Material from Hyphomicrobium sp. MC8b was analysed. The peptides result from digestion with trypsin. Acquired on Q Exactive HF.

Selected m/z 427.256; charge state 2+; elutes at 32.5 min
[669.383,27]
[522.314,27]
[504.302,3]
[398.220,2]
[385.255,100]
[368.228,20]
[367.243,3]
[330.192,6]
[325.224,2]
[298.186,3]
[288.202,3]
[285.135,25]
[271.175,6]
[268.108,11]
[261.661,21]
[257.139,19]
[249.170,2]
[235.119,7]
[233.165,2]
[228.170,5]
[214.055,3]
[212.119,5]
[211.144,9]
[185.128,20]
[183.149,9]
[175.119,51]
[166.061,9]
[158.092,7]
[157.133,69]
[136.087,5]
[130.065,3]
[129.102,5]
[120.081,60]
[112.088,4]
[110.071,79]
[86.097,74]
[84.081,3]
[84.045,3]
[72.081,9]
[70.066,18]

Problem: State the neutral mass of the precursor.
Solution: Applying (m/z − 1.00728) × 2 yields 852.497 Da.

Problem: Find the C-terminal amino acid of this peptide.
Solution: R, arginine.

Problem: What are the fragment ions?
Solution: imm. P = 70.066 | imm. L/I = 86.097 | imm. H = 110.071 | imm. R-NH3 = 112.088 | imm. F = 120.081 | a2 = 157.133 | y1-NH3 = 158.092 | y1 = 175.119 | int PL-CO = 183.149 | b2 = 185.128 | int PL = 211.144 | int HP = 235.119 | int FH-CO = 257.139 | y4²⁺ = 261.661 | y2-NH3 = 271.175 | int FH = 285.135 | y2 = 288.202 | y3-H2O = 367.243 | y3-NH3 = 368.228 | y3 = 385.255 | int LFH = 398.220 | y4-H2O = 504.302 | y4 = 522.314 | y5 = 669.383

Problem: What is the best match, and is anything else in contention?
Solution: ALFHPLR [very high, 98%]

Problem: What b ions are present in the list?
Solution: b2.

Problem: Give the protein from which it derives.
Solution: Glutamate--tRNA ligase (gltX, A0A1I7NWT8, Hyphomicrobium facile), residues 417 to 423; the same sequence is also encoded elsewhere (other genes: 1).